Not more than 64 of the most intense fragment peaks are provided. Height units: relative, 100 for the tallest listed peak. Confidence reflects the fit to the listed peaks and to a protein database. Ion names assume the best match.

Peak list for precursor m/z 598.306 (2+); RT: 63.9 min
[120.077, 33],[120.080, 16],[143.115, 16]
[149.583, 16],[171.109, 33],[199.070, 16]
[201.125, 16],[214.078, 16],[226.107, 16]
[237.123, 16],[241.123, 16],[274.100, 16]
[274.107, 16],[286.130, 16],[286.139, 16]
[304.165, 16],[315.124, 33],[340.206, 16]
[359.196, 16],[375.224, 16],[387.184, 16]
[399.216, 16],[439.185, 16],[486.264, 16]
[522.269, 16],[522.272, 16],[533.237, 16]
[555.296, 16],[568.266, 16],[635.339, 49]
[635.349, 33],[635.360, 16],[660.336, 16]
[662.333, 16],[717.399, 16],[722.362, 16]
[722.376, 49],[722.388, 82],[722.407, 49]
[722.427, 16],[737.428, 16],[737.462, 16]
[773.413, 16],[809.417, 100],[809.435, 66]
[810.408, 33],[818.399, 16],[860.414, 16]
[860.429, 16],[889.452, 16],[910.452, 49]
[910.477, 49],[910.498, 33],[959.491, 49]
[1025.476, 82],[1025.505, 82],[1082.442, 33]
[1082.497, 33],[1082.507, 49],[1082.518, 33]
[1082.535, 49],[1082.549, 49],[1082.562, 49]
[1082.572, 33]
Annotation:
237.123 → y(2)
522.269 → y(4)
635.349 → y(5)
722.388 → y(6)
809.417 → y(7)
910.452 → y(8)
1025.476 → y(9)
1082.507 → y(10)
286.139 → b(3)
387.184 → b(4)
959.491 → b(9)
533.237 → y(10)-NH3 2+
143.115 → a(2)
274.100 → internal-GDT
486.264 → internal-SLRE
120.080 → imm(F)
Assignment: LGDTSSLREAF, 99%
Elemental formula: C51H82N14O19; Monoisotopic mass: 1194.5881 Da; Bonds covered: 8 of 10; Protein match: Photosystem II CP47 reaction center protein (psbB, P37255); Species: Chlamydomonas reinhardtii; Measured neutral mass: 1194.597 Da; Residues the ladder does not order: R8-E9, A10-F11

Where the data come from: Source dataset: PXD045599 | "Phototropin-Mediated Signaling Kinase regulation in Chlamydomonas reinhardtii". Sample source (organism): Chlamydomonas reinhardtii. Peptides were produced with trypsin as the protease. The measurements were made on TripleTOF 5600.